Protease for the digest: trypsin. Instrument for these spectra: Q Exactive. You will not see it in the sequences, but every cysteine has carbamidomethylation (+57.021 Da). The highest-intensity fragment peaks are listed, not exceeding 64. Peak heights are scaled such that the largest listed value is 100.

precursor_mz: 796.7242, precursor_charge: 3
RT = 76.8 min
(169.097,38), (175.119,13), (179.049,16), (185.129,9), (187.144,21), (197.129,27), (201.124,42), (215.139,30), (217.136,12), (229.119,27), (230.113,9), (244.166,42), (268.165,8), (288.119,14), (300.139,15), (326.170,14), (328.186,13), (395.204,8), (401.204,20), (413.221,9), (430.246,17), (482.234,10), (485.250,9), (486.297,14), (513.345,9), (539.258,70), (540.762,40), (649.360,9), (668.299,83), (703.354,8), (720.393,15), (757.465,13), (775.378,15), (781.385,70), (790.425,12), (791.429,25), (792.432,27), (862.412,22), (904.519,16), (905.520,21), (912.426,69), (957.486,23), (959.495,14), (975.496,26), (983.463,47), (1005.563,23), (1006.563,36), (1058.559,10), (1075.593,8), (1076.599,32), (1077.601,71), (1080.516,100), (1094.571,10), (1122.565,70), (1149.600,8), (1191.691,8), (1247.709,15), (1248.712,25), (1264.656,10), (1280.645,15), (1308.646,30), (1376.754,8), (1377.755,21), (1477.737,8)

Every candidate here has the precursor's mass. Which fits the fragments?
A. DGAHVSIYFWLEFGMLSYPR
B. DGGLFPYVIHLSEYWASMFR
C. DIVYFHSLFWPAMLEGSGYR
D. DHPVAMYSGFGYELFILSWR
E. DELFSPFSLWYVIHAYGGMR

Answer: C (DIVYFHSLFWPAMLEGSGYR). Matching the b and y ions to the spectrum gives 1 for A, 1 for B, 18 for C, 1 for D and 1 for E.

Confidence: 99%
Matched peaks: 169.097 (PA internal) | 175.119 (y1) | 201.124 (a2) | 229.119 (b2) | 300.139 (PAM internal) | 328.186 (b3) | 395.204 (y3) | 413.221 (PAML internal) | 482.234 (y4) | 485.250 (FHSL internal) | 539.258 (y5) | 540.762 (y10^2) | 668.299 (y6) | 703.354 (b11^2) | 775.378 (b6) | 781.385 (y7) | 862.412 (b7) | 912.426 (y8) | 957.486 (b8-H2O) | 975.496 (b8) | 983.463 (y9) | 1080.516 (y10) | 1094.571 (a9) | 1122.565 (b9) | 1280.645 (a10) | 1308.646 (b10)